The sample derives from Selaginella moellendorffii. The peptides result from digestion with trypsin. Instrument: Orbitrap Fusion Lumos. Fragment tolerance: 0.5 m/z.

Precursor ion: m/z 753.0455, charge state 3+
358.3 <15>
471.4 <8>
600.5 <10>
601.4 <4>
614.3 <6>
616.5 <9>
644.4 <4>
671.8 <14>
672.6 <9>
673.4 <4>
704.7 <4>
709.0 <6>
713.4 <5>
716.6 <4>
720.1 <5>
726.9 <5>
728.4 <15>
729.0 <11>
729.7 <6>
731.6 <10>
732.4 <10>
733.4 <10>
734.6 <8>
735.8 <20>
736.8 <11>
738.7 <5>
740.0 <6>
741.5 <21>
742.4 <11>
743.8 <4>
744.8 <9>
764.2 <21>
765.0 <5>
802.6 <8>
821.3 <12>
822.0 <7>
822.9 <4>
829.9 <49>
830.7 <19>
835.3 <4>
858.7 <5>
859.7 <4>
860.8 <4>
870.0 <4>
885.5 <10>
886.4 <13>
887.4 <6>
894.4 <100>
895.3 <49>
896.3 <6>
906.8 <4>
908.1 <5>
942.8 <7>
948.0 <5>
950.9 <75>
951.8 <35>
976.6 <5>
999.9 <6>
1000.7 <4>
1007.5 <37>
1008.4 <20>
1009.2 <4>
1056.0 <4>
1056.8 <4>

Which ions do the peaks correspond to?
616.5 = y6, 671.8 = y12 2+, 764.2 = y14 2+ +AN, 894.4 = y16 2+ +EM, 950.9 = y17 2+ +L, 1007.5 = y18 2+ +L, 358.3 = b3 +DEL, 471.4 = b4 +L, 600.5 = b5 +E, 731.6 = b6 +M, 802.6 = b7 +A, 886.4 = b15 2+, 829.9 = y15 2+ or y8, 601.4 = b5 isotope

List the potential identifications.
#1 DELLEMANDLFHNVEAGVLK (0.99)

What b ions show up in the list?
b3, b4, b5, b6, b7 and b15.

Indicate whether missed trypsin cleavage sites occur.
No, none.

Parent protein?
Probable quinone oxidoreductase (SELMODRAFT_177742, D8S839), residues 270 to 289.

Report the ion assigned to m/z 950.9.
It is y17 2+ at m/z 950.9: the last 17 residues (LEMANDLFHNVEAGVLK), charge 2+.